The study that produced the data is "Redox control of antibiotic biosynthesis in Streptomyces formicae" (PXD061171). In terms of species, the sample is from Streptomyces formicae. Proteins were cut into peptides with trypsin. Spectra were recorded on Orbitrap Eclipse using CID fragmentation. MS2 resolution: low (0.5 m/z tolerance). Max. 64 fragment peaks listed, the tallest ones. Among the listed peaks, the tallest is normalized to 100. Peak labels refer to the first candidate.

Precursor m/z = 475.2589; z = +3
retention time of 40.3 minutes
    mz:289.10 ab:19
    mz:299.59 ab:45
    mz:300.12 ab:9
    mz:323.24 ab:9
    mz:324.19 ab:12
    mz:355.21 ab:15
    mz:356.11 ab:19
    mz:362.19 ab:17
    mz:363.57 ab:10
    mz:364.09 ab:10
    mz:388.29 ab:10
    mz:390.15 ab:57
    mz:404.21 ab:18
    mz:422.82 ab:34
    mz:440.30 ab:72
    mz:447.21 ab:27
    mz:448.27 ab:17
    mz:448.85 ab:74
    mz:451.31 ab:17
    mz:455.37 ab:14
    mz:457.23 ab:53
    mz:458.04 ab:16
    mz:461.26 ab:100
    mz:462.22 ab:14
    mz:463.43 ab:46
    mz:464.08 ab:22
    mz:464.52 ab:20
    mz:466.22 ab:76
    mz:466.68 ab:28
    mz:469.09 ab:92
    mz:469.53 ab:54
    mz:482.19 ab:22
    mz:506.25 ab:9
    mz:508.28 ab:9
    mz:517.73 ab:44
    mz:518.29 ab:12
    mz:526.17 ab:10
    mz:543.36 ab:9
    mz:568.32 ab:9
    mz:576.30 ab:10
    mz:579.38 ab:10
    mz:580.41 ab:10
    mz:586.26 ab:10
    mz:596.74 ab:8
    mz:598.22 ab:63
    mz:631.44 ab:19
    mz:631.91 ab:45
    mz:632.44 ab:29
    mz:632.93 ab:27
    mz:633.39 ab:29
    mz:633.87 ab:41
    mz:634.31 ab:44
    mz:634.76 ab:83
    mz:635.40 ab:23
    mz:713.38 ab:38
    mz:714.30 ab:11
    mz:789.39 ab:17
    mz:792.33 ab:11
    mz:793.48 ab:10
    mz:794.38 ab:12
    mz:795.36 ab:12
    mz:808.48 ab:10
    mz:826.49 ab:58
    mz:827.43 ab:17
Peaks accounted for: 289.10 = y3, 390.15 = y4, 461.26 = y5, 598.22 = y6, 299.59 = y6^2+, 356.11 = y7^2+, 713.38 = b4, 826.49 = b5, 482.19 = b6^2+, 517.73 = b7^2+, 568.32 = b8^2+, 596.74 = b9^2+, 808.48 = b5-H2O, 469.53 = p-H2O^3+, 462.22 = y5 isotope, 714.30 = b4 isotope, 827.43 = b5 isotope
Candidate: [TMTpro]-TYGSLHATGGR
Estimated confidence: firm
Modified residues: a TMTpro tag on the N-terminus
Theoretical neutral mass: 1422.7540 Da
Mass error: +0.6 ppm
Explained intensity: 33%
Bonds covered: 6 of 10
From protein: Long-chain-fatty-acid--CoA ligase (KY5_7101, A0A291QK75)
Neutral mass: 1422.755 Da
Order not fixed by the main ion series: T1-S4, G10-R11